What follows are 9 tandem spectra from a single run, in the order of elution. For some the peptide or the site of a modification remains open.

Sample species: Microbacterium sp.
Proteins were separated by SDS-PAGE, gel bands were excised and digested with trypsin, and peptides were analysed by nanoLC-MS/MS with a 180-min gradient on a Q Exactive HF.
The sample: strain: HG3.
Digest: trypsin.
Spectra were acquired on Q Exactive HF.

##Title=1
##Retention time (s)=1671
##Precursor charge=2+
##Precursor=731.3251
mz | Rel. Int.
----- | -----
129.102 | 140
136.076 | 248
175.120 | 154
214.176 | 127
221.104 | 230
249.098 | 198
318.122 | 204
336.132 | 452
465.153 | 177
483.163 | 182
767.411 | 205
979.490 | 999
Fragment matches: y1 +R at 175.12; y7 at 767.41; y9 +PD at 979.49; b2 +[Gln->pyro-Glu]-QH at 249.10; b3 +S at 336.13; b4 +M[Oxidation] at 483.16; b3-H2O at 318.12; b4-H2O at 465.15; a2 at 221.10; immonium Y at 136.08
Rank 1: [Gln->pyro-Glu]-QHSM[Oxidation]PDASTIYGR
Estimated confidence: probable, 90%
Runners-up: nothing close
Monoisotopic mass: 1460.6354 Da; Precursor mass error: +0.1 ppm; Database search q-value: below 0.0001

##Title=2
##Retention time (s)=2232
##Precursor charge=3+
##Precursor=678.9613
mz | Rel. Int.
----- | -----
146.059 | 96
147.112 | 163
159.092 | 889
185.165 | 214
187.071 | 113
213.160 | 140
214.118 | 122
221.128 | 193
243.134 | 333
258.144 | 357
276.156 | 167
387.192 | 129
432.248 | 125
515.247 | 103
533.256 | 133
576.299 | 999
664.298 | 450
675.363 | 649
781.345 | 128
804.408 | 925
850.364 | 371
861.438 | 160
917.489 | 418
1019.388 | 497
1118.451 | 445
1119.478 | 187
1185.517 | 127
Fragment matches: y1 +K at 147.11; y2 +E at 276.16; y4 +EQ at 533.26; y5 +M at 664.30; y6 +W at 850.36; b8 at 781.35; b12 at 1185.52; y2-H2O at 258.14; y3-NH3 at 387.19; y4-H2O at 515.25; immonium W at 159.09
Rank 1: LGETHDGASTTDWMEQEK
Estimated confidence: probable, 90%
Runners-up: nothing close
Monoisotopic mass: 2033.8636 Da; Precursor mass error: -0.8 ppm; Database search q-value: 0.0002; From protein: Elongation factor G (fusA, A0A4Y4B0X9); Residues: 42-59
Probably co-isolated: TFGHENM[Oxidation]GEVIEVGSGVEK, charge 3, m/z 678.99; its peaks: y4 at 432.25; y6 at 576.30; y7 at 675.36; y8 at 804.41; y9 at 917.49; b9 at 1019.39; b10 at 1118.45

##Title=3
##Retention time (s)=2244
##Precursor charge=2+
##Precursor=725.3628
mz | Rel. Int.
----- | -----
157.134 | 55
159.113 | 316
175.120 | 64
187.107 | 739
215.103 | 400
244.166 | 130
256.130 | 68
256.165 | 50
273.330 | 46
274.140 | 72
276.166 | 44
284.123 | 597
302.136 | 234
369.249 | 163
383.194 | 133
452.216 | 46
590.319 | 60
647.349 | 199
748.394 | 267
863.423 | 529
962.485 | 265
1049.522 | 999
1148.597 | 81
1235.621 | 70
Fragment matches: y1 +R at 175.12; y2 +T at 276.17; y6 at 590.32; y7 +G at 647.35; y8 +T at 748.39; y9 +D at 863.42; y10 +V at 962.49; y11 +S at 1049.52; y12 +V at 1148.60; y13 +S at 1235.62; b2 +DV at 215.10; b3 +S at 302.14; b3-H2O at 284.12; b4-H2O at 383.19; a2 at 187.11; a3 at 274.14
Rank 1: DVSVSVDTGSGAVTR
Estimated confidence: secure, 99%
Runners-up: nothing close
Monoisotopic mass: 1448.7107 Da; Precursor mass error: +0.2 ppm; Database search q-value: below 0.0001

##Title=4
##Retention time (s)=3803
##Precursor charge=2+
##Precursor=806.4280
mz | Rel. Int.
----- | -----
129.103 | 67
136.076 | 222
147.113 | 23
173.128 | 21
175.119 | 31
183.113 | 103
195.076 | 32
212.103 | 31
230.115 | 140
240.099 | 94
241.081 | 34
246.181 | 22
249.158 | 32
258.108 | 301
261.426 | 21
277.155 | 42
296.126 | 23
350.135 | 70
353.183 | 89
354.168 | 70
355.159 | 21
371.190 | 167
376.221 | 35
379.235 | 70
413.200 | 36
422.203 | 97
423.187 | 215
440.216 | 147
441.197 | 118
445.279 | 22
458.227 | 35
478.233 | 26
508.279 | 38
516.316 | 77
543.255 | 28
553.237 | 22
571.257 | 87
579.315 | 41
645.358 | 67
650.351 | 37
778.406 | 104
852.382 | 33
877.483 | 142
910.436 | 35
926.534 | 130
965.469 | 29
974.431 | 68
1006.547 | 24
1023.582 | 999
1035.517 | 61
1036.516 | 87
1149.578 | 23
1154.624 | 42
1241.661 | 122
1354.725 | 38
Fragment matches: y1 +K at 147.11; y2 +V at 246.18; y4 +AQ at 445.28; y5 +A at 516.32; y6 +E at 645.36; y9 +PAI at 926.53; y10 +P at 1023.58; y11 +M at 1154.62; y12 +S at 1241.66; b2 +QE at 258.11; b3 +L at 371.19; b4 +S at 458.23; y1-H2O at 129.10; y10-NH3 at 1006.55; b2-H2O at 240.10; b2-NH3 at 241.08; b3-H2O at 353.18; b3-NH3 at 354.17; b4-H2O at 440.22; b4-NH3 at 441.20; b5-H2O at 571.26; b11-H2O at 1149.58; a2 at 230.12; int. PPAI at 379.24; int. PPAIE at 508.28; int. PPAIEA at 579.32
Rank 1: QELSMPPAIEAAQVK
Estimated confidence: secure, 99%
Runners-up: nothing close
Monoisotopic mass: 1610.8338 Da; Precursor mass error: +4.7 ppm; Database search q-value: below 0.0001; From protein: Pyruvate dehydrogenase [ubiquinone] (poxB, A0A4Y4B5I4); Residues: 530-544

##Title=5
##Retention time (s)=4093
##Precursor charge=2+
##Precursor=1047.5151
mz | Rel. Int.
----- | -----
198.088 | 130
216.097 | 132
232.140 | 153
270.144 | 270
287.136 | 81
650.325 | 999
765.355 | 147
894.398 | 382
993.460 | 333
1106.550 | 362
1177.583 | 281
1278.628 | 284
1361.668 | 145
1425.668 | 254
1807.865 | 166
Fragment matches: y2 +GR at 232.14; y6 at 650.33; y7 +D at 765.36; y8 +E at 894.40; y9 +V at 993.46; y10 +L at 1106.55; y11 +A at 1177.58; y12 +T at 1278.63; y13 +M[Oxidation] at 1425.67; y17 at 1807.87; b3 +ASG at 216.10; b4 +A at 287.14; y13-CH4SO at 1361.67; b3-H2O at 198.09; int. PAT at 270.14
Rank 1: ASGAPATLM[Oxidation]TALVEDPTGYGR
Estimated confidence: secure, 99%
Runners-up: nothing close
Monoisotopic mass: 2093.0099 Da; Precursor mass error: +2.7 ppm; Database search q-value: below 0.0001

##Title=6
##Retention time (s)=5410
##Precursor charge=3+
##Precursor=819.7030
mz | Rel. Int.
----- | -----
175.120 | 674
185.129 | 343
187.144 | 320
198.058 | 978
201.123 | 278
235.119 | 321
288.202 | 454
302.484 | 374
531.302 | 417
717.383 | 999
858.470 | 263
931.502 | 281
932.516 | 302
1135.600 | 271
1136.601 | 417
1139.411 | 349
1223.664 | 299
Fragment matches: y1 +R at 175.12; y4 +AVW at 531.30; y5 +W at 717.38; y7 +TL at 931.50; y9 +GF at 1135.60
Rank 1: M[Oxidation]MSEERDENPSGFTLWAVWR
Estimated confidence: uncertain, 55%
Runners-up: MM[Oxidation]SEERDENPSGFTLWAVWR [outside chance, 35%]
Too few site-determining ions to place the modification firmly.

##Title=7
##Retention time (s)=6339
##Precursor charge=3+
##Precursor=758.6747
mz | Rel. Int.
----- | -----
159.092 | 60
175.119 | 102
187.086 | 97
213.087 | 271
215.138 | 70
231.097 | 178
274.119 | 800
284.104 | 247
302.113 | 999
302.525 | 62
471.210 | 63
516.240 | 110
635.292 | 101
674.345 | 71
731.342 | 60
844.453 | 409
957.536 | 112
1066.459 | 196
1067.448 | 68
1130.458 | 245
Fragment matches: y1 +R at 175.12; y6 at 635.29; y11 at 1130.46; b2 +DW at 302.11; b4 +LT at 516.24; y11-CH4SO at 1066.46; b2-H2O at 284.10; a2 at 274.12; int. TE-H2O at 213.09; int. LT at 215.14; int. TE at 231.10; immonium W at 159.09
Rank 1: DWLTELDSAIGDADHGANM[Oxidation]AR
Estimated confidence: probable, 90%
Runners-up: nothing close
Monoisotopic mass: 2273.0019 Da; Precursor mass error: +0.2 ppm; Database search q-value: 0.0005
Probably co-isolated: FHWIM[Oxidation]FQPDVIGLAEGIER, charge 3, m/z 758.72; its peaks: b3 at 471.21; y6 at 674.35; y8 at 844.45; y9 at 957.54

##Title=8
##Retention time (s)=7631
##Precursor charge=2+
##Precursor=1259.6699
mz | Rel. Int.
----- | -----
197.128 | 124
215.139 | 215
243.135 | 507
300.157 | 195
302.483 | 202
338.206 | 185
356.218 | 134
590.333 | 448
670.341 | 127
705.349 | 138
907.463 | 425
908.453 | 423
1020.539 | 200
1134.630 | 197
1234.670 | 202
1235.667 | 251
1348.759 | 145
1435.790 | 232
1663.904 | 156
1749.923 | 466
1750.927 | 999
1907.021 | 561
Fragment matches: y5 at 590.33; y6 +D at 705.35; y8 +TT at 907.46; y9 +L at 1020.54; y11 +TL at 1234.67; y16 at 1749.92; b2 +EL at 243.14; b3 +L at 356.22; b7 at 670.34; b3-H2O at 338.21; a2 at 215.14; int. LAD at 300.16; y11 M+1 at 1235.67
Rank 1: ELLADAGVSDLSITLLTTDTGWVK
Estimated confidence: probable, 90%
Runners-up: nothing close
Monoisotopic mass: 2517.3214 Da; Precursor mass error: +1.5 ppm; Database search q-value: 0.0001

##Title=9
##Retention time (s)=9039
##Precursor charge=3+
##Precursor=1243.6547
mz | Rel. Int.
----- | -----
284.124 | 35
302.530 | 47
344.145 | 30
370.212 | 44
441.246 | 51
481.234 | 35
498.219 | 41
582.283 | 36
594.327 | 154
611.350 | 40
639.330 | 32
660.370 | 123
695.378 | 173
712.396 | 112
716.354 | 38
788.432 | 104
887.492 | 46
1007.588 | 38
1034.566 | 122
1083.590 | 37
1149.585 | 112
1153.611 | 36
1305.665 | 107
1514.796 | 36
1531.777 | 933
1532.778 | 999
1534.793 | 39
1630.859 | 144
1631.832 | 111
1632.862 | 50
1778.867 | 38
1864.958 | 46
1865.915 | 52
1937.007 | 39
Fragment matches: y6 at 660.37; y7 +Q at 788.43; y8 +V at 887.49; y9 +F at 1034.57; y10 +D at 1149.59; y12 +GV at 1305.67; y14 +PE at 1531.78; y15 +V at 1630.86; y17 +SF at 1864.96; b4 at 370.21; b5 +A at 441.25; b7 +GL at 611.35; b8 +T at 712.40; b11 +PVV at 1007.59; b6-NH3 at 481.23; b7-NH3 at 594.33; b8-NH3 at 695.38; int. PEG at 284.12; int. LDD at 344.15; int. PEGVD at 498.22; y14 M+1 at 1532.78
Rank 1: ALANAGLTPVVLDDLSSGVASFVPEGVDFVQGSILDR
Estimated confidence: probable, 90%
Runners-up: nothing close
Monoisotopic mass: 3727.9309 Da; Precursor mass error: +3.1 ppm; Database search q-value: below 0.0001